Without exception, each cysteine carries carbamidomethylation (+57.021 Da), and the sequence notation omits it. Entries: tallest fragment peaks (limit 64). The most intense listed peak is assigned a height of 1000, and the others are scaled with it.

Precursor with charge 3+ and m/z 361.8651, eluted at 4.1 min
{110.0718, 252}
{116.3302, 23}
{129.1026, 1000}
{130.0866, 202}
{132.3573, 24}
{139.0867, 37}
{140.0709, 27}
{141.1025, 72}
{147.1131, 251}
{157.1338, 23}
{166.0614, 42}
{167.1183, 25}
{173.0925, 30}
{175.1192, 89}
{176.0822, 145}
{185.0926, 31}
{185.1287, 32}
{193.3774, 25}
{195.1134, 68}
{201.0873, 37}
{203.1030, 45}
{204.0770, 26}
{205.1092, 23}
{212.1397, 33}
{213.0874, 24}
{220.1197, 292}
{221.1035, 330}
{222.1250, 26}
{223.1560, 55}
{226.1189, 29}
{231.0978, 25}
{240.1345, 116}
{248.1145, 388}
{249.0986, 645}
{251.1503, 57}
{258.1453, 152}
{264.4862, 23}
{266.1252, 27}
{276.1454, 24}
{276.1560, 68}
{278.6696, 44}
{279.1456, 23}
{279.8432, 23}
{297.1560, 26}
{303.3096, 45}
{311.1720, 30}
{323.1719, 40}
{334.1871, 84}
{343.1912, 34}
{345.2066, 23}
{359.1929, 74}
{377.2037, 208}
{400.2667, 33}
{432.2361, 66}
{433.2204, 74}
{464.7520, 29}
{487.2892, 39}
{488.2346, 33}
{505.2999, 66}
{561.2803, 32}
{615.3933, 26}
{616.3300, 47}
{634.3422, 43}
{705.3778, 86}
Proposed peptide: QHIAEKTEK
Assignment confidence: 0.99
Chemical formula: C46H78N14O16 | Protein match: Protein Niban 2 (Niban2, Q8R1F1) | Protein's organism: Mus musculus | Observed mass: 1082.573 Da
Peak annotations:
{110.0718, 252} "Imm-H"
{116.3302, 23} "n/a"
{129.1026, 1000} "y1-H2O"
{130.0866, 202} "y1-NH3"
{132.3573, 24} "n/a"
{139.0867, 37} "n/a"
{140.0709, 27} "n/a"
{141.1025, 72} "n/a"
{147.1131, 251} "y1"
{157.1338, 23} "int. IA-CO"
{166.0614, 42} "n/a"
{167.1183, 25} "n/a"
{173.0925, 30} "int. AE-CO"
{175.1192, 89} "n/a"
{176.0822, 145} "n/a"
{185.0926, 31} "n/a"
{185.1287, 32} "int. IA"
{193.3774, 25} "n/a"
{195.1134, 68} "n/a"
{201.0873, 37} "int. AE"
{203.1030, 45} "int. TE-CO"
{204.0770, 26} "n/a"
{205.1092, 23} "n/a"
{212.1397, 33} "n/a"
{213.0874, 24} "int. TE-H2O"
{220.1197, 292} "n/a"
{221.1035, 330} "n/a"
{222.1250, 26} "n/a"
{223.1560, 55} "int. HI-CO"
{226.1189, 29} "n/a"
{231.0978, 25} "int. TE"
{240.1345, 116} "n/a"
{248.1145, 388} "b2-H2O"
{249.0986, 645} "b2-NH3"
{251.1503, 57} "int. HI"
{258.1453, 152} "y2-H2O"
{264.4862, 23} "n/a"
{266.1252, 27} "b2"
{276.1454, 24} "n/a"
{276.1560, 68} "y2"
{278.6696, 44} "n/a"
{279.1456, 23} "n/a"
{279.8432, 23} "n/a"
{297.1560, 26} "n/a"
{303.3096, 45} "n/a"
{311.1720, 30} "n/a"
{323.1719, 40} "n/a"
{334.1871, 84} "n/a"
{343.1912, 34} "n/a"
{345.2066, 23} "n/a"
{359.1929, 74} "y3-H2O"
{377.2037, 208} "y3"
{400.2667, 33} "n/a"
{432.2361, 66} "b4-H2O"
{433.2204, 74} "b4-NH3"
{464.7520, 29} "n/a"
{487.2892, 39} "y4-H2O"
{488.2346, 33} "int. EKTE"
{505.2999, 66} "y4"
{561.2803, 32} "b5-H2O"
{615.3933, 26} "n/a"
{616.3300, 47} "y5-H2O"
{634.3422, 43} "y5"
{705.3778, 86} "y6"

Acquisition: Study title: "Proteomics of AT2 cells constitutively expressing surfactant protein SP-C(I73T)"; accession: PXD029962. Sample: Mus musculus. Protease used: trypsin. Setup: Q Exactive HF, HCD.